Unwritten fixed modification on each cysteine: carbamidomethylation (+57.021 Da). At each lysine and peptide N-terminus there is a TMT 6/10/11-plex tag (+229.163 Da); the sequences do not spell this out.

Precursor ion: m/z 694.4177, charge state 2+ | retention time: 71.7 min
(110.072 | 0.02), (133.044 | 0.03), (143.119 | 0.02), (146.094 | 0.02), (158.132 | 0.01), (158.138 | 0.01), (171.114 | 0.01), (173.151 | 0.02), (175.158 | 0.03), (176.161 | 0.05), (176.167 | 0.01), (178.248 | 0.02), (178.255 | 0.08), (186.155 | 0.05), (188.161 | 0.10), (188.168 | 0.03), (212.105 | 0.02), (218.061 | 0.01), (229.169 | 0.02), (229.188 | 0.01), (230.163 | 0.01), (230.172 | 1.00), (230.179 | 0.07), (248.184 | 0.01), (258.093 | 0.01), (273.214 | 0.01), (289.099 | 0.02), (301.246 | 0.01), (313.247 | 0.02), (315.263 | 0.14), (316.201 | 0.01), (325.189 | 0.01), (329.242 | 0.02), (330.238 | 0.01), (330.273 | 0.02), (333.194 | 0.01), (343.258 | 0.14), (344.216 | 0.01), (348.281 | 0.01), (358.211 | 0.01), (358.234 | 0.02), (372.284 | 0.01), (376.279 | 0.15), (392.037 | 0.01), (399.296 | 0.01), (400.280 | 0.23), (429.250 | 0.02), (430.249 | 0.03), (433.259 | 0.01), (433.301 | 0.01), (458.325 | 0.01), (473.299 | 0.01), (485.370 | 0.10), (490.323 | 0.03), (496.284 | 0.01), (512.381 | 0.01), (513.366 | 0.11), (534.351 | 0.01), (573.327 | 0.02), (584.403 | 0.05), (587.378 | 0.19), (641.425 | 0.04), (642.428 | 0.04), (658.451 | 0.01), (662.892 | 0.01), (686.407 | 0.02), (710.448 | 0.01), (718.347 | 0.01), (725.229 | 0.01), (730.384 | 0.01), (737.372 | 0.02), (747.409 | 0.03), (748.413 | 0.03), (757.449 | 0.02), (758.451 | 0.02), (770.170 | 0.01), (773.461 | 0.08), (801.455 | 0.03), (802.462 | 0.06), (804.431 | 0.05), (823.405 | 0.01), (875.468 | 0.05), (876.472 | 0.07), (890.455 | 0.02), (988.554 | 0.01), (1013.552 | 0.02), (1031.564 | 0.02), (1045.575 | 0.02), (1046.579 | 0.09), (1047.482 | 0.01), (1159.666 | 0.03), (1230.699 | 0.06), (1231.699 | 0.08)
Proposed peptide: IGIAGCPNK
Match confidence: confident, 99%
Mods: only the fixed ones
Chemical formula: C55[13C]8H108N14[15N]2O16S
Theoretical neutral mass: 1386.8059 Da
Mass error: +10.8 ppm
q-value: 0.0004
Source protein: Nitrite and sulphite reductase 4Fe-4S region (Dhaf_3024, B8FZY6)
Neutral mass: 1386.821 Da
Assigned peaks: 133.044 -> Imm-C(cam), 230.172 -> intact tag, 289.099 -> internal AGC, 315.263 -> a1, 343.258 -> b1, 372.284 -> a2, 376.279 -> y1, 400.280 -> b2, 473.299 -> y2-NH3, 485.370 -> a3, 490.323 -> y2, 513.366 -> b3, 584.403 -> b4, 587.378 -> y3, 641.425 -> b5, 730.384 -> y4-NH3, 747.409 -> y4, 773.461 -> a6, 801.455 -> b6, 804.431 -> y5, 875.468 -> y6, 988.554 -> y7, 1045.575 -> y8

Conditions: Organism: Desulfitobacterium hafniense DCB-2. Sample conditions: strain: DCB-2; material: cells; extract: OFF-Gel peptide fraction; fraction: 12. The proteins had been digested by trypsin. For these measurements the instrument was Orbitrap Fusion Lumos and fragmentation was done by HCD.